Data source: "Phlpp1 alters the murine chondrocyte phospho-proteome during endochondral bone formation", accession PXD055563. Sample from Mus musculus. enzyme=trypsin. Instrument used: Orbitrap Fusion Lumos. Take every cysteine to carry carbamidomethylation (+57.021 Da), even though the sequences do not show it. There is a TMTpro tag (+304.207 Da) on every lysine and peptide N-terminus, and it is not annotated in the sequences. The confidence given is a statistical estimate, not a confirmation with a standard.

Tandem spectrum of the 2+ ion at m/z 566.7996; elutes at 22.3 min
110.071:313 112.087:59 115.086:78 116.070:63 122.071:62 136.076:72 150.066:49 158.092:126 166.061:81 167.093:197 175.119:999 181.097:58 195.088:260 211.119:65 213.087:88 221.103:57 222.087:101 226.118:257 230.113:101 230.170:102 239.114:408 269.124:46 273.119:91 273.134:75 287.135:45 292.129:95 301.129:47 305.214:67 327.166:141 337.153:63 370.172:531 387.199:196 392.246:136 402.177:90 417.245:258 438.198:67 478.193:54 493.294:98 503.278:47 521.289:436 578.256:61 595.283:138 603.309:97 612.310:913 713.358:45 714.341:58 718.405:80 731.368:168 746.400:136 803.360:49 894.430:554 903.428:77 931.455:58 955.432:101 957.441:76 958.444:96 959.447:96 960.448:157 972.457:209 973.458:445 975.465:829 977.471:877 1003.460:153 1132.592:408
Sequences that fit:
* SEPQPDR, probability 98%
Mods: only the fixed ones | Chemical formula: C41[13C]7H78N12[15N]2O17 | Mass error: +0.1 ppm | Explained intensity: 38% | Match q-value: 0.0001 | Source protein: Proliferation marker protein Ki-67 (Mki67, E9PVX6) | Residues: 250-256 | Precursor neutral mass: 1131.585 Da | Order taken from the database: P3-Q4, P5-D6
Fragment annotation: 112.087 = immonium R-NH3 | 158.092 = y1-NH3 | 175.119 = y1 | 273.119 = y2-NH3 | 305.214 = whole tag | 370.172 = y3-NH3 | 387.199 = y3 | 392.246 = b1 | 438.198 = int. PQPD | 493.294 = a2 | 503.278 = b2-H2O | 521.289 = b2 | 595.283 = y5-NH3 | 612.310 = y5 | 718.405 = a4 | 746.400 = b4 | 1132.592 = precursor